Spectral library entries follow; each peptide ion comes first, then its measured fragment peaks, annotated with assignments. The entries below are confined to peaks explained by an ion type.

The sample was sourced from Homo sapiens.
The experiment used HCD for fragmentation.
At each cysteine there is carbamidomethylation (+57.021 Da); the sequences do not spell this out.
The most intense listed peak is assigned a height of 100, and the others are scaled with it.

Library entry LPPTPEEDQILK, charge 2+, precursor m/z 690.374
129.103	24	y1-H2O
130.087	17	y1-NH3
147.113	24	y1
171.113	14	internal-PT-CO
183.150	70	a2
199.109	21	internal-PT
211.145	33	b2
227.104	17	internal-PE
260.198	21	y2
278.151	6	internal-PPT-H2O
296.162	21	internal-PPT
356.146	6	internal-PEE
471.173	19	internal-PEED
484.314	6	y4-NH3
486.260	27	y8^2
501.341	19	y4
527.773	5	y9-H2O^2
599.233	17	internal-PEEDQ
616.373	12	y5
624.833	6	y11-H2O^2
633.836	100	y11^2
651.304	5	internal-PPTPEE
712.322	30	internal-PEEDQI
745.412	15	y6
874.450	5	y7
971.509	81	y8
1007.479	15	b9
1072.564	13	y9
1151.590	12	y10-H2O
1169.611	100	y10
Certainty: secure

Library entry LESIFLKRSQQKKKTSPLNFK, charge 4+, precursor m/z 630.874
120.081	27	imm F
129.103	39	y1-H2O
130.087	13	y1-NH3
147.113	14	y1
215.140	100	a2
243.135	46	b2
294.182	25	y2
312.156	24	b3-H2O
330.168	13	b3
348.193	13	internal-SIF
408.226	14	y3
693.416	18	y17^3
705.399	21	y6
760.122	52	y19^3
760.456	81	y19^3 iso1
803.138	28	y20^3
806.447	26	y7
934.540	28	y8
Certainty: secure

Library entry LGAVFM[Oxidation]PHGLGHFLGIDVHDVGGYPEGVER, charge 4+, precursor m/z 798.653
110.072	44	imm H
120.081	28	imm F
136.076	14	imm Y
143.118	19	a2
171.113	71	b2
175.119	16	y1
214.119	11	internal-VGG
228.134	12	internal-GAV
235.119	11	internal-PH
237.135	11	internal-VH
242.150	68	b3
253.093	14	internal-HD
295.111	10	internal-FM[Oxidation]
343.677	14	y6^2
352.162	16	internal-DVH
460.252	23	y4
657.808	32	y12^2
686.347	68	y6
707.342	25	y13^2
820.739	14	y23^3
849.908	19	y16^2
853.091	24	y24^3
906.431	23	y8
951.126	11	y26^3
951.461	21	y26^3 iso1
963.453	100	y9
1026.835	11	y29^3
1062.522	62	y10
1162.077	14	y22^2
1177.549	67	y11
1279.134	23	y24^2
1314.608	21	y12
Certainty: secure